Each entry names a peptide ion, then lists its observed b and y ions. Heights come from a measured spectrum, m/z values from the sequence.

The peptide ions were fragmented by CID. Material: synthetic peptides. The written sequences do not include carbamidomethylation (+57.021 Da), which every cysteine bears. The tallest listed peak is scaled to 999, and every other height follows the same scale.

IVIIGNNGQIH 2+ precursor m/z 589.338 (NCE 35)
213.160/253 "b2";269.161/25 "y2";326.244/393 "b3";370.178/2 "y7^2+";397.219/23 "y3";
426.720/66 "y8^2+";439.328/201 "b4";454.241/77 "y4";483.262/999 "y9^2+";496.349/68 "b5";
532.796/47 "y10^2+";568.284/56 "y5";610.392/17 "b6";682.327/159 "y6";724.435/37 "b7";
739.348/838 "y7";781.457/15 "b8";852.432/486 "y8";909.515/23 "b9";965.516/356 "y9";
1022.599/30 "b10";1064.585/6 "y10"

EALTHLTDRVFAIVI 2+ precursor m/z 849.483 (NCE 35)
314.171/2 "b3";344.254/1 "y3";415.219/7 "b4";415.292/7 "y4";441.222/5 "b8^2+";
517.306/3 "y9^2+";519.272/6 "b9^2+";552.278/11 "b5";562.360/8 "y5";568.807/20 "b10^2+";
642.341/83 "b11^2+";642.377/83 "y11^2+";661.428/86 "y6";665.362/27 "b6";677.859/480 "b12^2+";
692.901/18 "y12^2+";734.401/999 "b13^2+";766.409/5 "b7";783.936/700 "b14^2+";784.962/92 "y14^2+";
817.529/76 "y7";881.436/15 "b8";932.556/10 "y8";1033.604/35 "y9";1037.537/6 "b9";
1136.606/31 "b10";1146.688/23 "y10";1283.674/53 "b11";1283.747/53 "y11";1354.711/29 "b12";
1384.795/1 "y12";1467.795/29 "b13";1566.864/1 "b14";1568.916/2 "y14"

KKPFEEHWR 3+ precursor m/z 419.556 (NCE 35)
129.102/99 "b2^2+";175.119/47 "y1";177.629/2 "b3^2+";181.103/2 "y2^2+";249.632/76 "y3^2+";
257.197/18 "b2";314.154/92 "y4^2+";315.684/14 "b5^2+";354.250/3 "b3";361.198/97 "y2";
378.675/14 "y5^2+";380.205/29 "b6^2+";448.735/26 "b7^2+";452.209/44 "y6^2+";498.257/71 "y3";
500.735/999 "y7^2+";501.318/766 "b4";541.775/22 "b8^2+";564.783/480 "y8^2+";627.300/40 "y4";
630.361/39 "b5";756.342/45 "y5";759.404/8 "b6";896.462/1 "b7";903.411/19 "y6";
1000.464/6 "y7"

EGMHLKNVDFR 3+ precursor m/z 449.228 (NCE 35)
175.119/19 "y1";187.071/18 "b2";228.089/2 "b4^2+";268.645/9 "y4^2+";318.112/10 "b3";
322.187/999 "y2";325.666/89 "y5^2+";389.714/91 "y6^2+";405.700/24 "b7^2+";437.214/831 "y3";
446.256/77 "y7^2+";455.171/24 "b4";455.234/24 "b8^2+";512.748/492 "b9^2+";514.785/84 "y8^2+";
536.283/113 "y4";568.255/34 "b5";580.306/59 "y9^2+";586.282/11 "b10^2+";608.816/23 "y10^2+";
650.326/134 "y5";696.350/36 "b6";778.421/2 "y6";810.393/3 "b7";891.505/1 "y7";
909.461/2 "b8"

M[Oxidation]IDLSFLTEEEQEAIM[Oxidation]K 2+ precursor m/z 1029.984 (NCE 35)
294.148/45 "y2";376.154/134 "b3";407.232/125 "y3";478.269/174 "y4";489.238/82 "b4";
497.232/4 "y8^2+";561.753/3 "y9^2+";576.270/81 "b5";607.312/136 "y5";612.277/2 "y10^2+";
723.338/117 "b6";735.371/141 "y6";742.353/13 "y12^2+";785.869/13 "y13^2+";836.422/274 "b7";
842.411/17 "y14^2+";864.413/258 "y7";899.924/8 "y15^2+";937.470/150 "b8";956.466/21 "y16^2+";
993.456/444 "y8";1066.513/64 "b9";1122.498/472 "y9";1195.555/110 "b10";1223.546/999 "y10";
1324.598/97 "b11";1336.630/560 "y11";1452.656/102 "b12";1483.698/407 "y12";1570.730/361 "y13";
1581.699/134 "b13";1652.736/153 "b14";1683.815/85 "y14";1765.820/148 "b15";1798.842/83 "y15";
1911.926/4 "y16";1912.855/52 "b16"

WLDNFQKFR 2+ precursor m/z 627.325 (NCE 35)
175.119/2 "y1";300.171/104 "b2";322.187/232 "y2";363.208/18 "y5^2+";415.198/92 "b3";
420.230/193 "y6^2+";450.282/185 "y3";477.743/577 "y7^2+";529.241/30 "b4";534.285/487 "y8^2+";
540.269/29 "b8^2+";578.341/243 "y4";676.309/57 "b5";725.409/207 "y5";804.367/35 "b6";
839.452/485 "y6";932.462/38 "b7";954.479/999 "y7";1067.563/101 "y8";1079.531/105 "b8"

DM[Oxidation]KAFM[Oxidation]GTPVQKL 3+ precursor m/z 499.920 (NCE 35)
196.086/1 "b3^2+";244.166/4 "y4^2+";260.197/63 "y2";263.070/47 "b2";292.692/251 "y5^2+";
305.139/2 "b5^2+";343.216/16 "y6^2+";378.656/93 "b6^2+";388.255/27 "y3";391.165/27 "b3";
407.167/37 "b7^2+";445.244/24 "y8^2+";457.691/510 "b8^2+";462.202/28 "b4";487.324/25 "y4";
506.217/7 "b9^2+";518.778/12 "y9^2+";554.297/7 "y10^2+";555.752/32 "b10^2+";584.377/999 "y5";
609.270/106 "b5";618.344/107 "y11^2+";619.781/66 "b11^2+";683.828/104 "b12^2+";685.424/8 "y6";
691.862/4 "y12^2+";742.446/66 "y7";756.305/24 "b6";813.327/12 "b7";889.481/2 "y8";
914.375/77 "b8";1011.427/1 "b9";1036.550/1 "y9";1110.496/3 "b10";1238.554/4 "b11"

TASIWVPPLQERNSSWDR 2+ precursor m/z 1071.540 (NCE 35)
373.208/15 "b4";476.225/29 "y3";559.287/38 "b5";563.257/29 "y4";589.271/7 "y9^2+";
650.289/73 "y5";658.356/148 "b6";694.339/19 "y11^2+";742.866/413 "y12^2+";755.409/51 "b7";
764.332/69 "y6";790.415/22 "b14^2+";792.400/70 "y13^2+";852.461/61 "b8";885.440/166 "y14^2+";
920.433/80 "y7";941.982/137 "y15^2+";965.545/7 "b9";984.484/13 "b17^2+";985.498/153 "y16^2+";
1021.016/55 "y17^2+";1049.476/999 "y8";1093.604/26 "b10";1177.534/39 "y9";1222.647/17 "b11";
1290.619/2 "y10";1378.748/41 "b12";1387.671/10 "y11";1484.724/143 "y12";1492.791/41 "b13";
1579.823/34 "b14";1583.792/15 "y13";1666.855/15 "b15";1769.872/23 "y14";1852.934/7 "b16";
1882.956/5 "y15";1967.961/700 "b17";1969.988/44 "y16"

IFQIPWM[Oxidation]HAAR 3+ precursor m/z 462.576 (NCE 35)
159.100/5 "y3^2+";175.119/15 "y1";246.156/4 "y2";261.160/244 "b2";301.147/4 "y5^2+";
317.193/4 "y3";389.218/169 "b3";394.187/17 "y6^2+";442.713/435 "y7^2+";454.252/35 "y4";
499.255/505 "y8^2+";502.302/72 "b4";563.285/999 "y9^2+";599.355/4 "b5";601.287/7 "y5";
606.305/21 "b10^2+";636.819/335 "y10^2+";785.434/1 "b6";787.367/3 "y6";884.420/59 "y7";
932.470/1 "b7";997.504/1 "y8"

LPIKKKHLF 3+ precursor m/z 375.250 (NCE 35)
166.086/37 "y1";211.144/21 "b2";279.170/20 "y2";290.713/3 "b5^2+";324.228/4 "b3";
336.713/10 "y5^2+";354.760/30 "b6^2+";400.761/12 "y6^2+";416.229/24 "y3";423.290/85 "b7^2+";
452.323/3 "b4";457.303/149 "y7^2+";479.832/130 "b8^2+";505.829/999 "y8^2+";544.324/7 "y4";
580.418/2 "b5";672.419/9 "y5";708.513/3 "b6";800.514/6 "y6";845.572/1 "b7";
913.598/1 "y7"

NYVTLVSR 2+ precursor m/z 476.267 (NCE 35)
175.119/20 "y1";262.151/108 "y2";278.114/477 "b2";337.713/4 "y6^2+";361.219/139 "y3";
377.182/421 "b3";419.245/24 "y7^2+";575.351/669 "y5";591.314/42 "b5";674.420/999 "y6";
690.382/61 "b6";777.414/17 "b7";837.483/5 "y7"